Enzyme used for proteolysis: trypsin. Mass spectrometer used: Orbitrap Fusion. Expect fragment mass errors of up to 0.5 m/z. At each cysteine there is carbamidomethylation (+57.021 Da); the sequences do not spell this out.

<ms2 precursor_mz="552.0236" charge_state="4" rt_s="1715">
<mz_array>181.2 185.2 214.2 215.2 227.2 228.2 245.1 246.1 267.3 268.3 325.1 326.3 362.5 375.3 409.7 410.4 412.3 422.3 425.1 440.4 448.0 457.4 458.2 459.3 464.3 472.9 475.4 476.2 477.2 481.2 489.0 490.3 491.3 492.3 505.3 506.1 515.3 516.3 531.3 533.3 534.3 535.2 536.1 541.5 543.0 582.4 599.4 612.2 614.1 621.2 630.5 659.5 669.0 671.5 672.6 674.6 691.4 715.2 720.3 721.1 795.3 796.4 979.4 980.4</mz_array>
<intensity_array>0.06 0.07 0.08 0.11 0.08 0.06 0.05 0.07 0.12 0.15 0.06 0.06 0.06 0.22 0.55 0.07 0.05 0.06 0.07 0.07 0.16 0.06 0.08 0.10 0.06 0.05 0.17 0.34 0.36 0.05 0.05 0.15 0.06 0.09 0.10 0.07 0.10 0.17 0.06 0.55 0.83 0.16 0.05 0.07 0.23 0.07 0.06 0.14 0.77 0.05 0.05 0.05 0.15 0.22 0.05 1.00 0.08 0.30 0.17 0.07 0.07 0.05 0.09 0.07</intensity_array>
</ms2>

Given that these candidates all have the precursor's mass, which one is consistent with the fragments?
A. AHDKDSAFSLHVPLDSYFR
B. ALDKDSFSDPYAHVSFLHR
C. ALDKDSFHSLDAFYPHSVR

Option: B; peptide: ALDKDSFSDPYAHVSFLHR. Matching the b and y ions to the spectrum gives 0 for A, 16 for B and 12 for C.

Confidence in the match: confident, 99%
Fragment assignments: 659.5: y5; 614.1: y10^2+; 409.7: y10^3+; 671.5: y11^2+; 715.2: y12^2+; 477.2: y12^3+; 674.6: y17^3+; 185.2: b2; 979.4: b9; 490.3: b9^2+; 516.3: b14^3+; 612.2: b6-H2O; 515.3: a5